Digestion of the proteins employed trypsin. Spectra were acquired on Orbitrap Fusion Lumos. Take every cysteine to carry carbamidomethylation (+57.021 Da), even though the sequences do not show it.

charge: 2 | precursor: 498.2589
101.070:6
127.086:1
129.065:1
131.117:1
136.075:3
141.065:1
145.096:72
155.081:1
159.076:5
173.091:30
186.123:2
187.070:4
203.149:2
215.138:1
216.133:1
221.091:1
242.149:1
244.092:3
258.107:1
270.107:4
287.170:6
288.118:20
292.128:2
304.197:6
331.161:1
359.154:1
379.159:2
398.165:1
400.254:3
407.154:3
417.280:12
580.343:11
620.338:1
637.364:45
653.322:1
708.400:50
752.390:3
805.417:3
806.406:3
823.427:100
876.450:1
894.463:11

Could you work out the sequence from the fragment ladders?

Neutral precursor mass: 994.503 Da, from m/z 498.2589 at charge 2+.

y series from the C-terminal end, starting value H2O + H+ (19.018):
y(n) 203.149: +184.131 = perhaps A + L/I (order unknown)
y(n) 304.197: +101.048 = T
y(n) 417.280: +113.083 = L/I
y(n) 580.343: +163.063 = Y
y(n) 637.364: +57.021 = G
y(n) 708.400: +71.036 = A
y(n) 823.427: +115.027 = D
y(n) 894.463: +71.036 = A
How far from the last y ion to MH+? 101.05 = T

b ladder, read from the N-terminal end, beginning with a proton (1.007):
b2 173.091: +172.084 = perhaps A + T (order unknown)
b3 288.118: +115.027 = D
b4 359.154: +71.036 = A

These steps get as far as TADAGYLT<184.131>, leaving the gaps open. Read L as L or I.

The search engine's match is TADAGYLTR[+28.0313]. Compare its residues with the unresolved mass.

184.131: R[+28.0313], 184.132 by calculation
Whole peptide: calculated 994.508 Da, measured 994.503.

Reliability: strong
Peak annotations:
| m/z | ion |
|---|---|
| 823.427 | y7 |
| 145.096 | a2 |
| 708.400 | y6 |
| 637.364 | y5 |
| 173.091 | b2 |
| 288.118 | b3 |
| 417.280 | y3 |
| 894.463 | y8 |
| 580.343 | y4 |
| 101.070 | int(AG-CO) |
| 287.170 | y2-NH3 |
| 304.197 | y2 |
| 159.076 | int(AD-CO) |
| 270.107 | b3-H2O |
| 187.070 | int(AD) |
| 400.254 | y3-NH3 |
| 407.154 | int(DAGY) |
| 136.075 | imm Y |
| 806.406 | y7-NH3 |
| 805.417 | y7-H2O |
| 244.092 | int(DAG) |
| 203.149 | y1 |
| 186.123 | y1-NH3 |
| 292.128 | int(AGY) |
| 155.081 | b2-H2O |
| 876.450 | y8-H2O |
| 398.165 | b5-H2O |
| 359.154 | b4 |
| 620.338 | y5-NH3 |
| 221.091 | int(GY) |
| 258.107 | int(ADA) |
| 215.138 | int(LT) |
| 331.161 | a4 |
| 129.065 | int(AG) |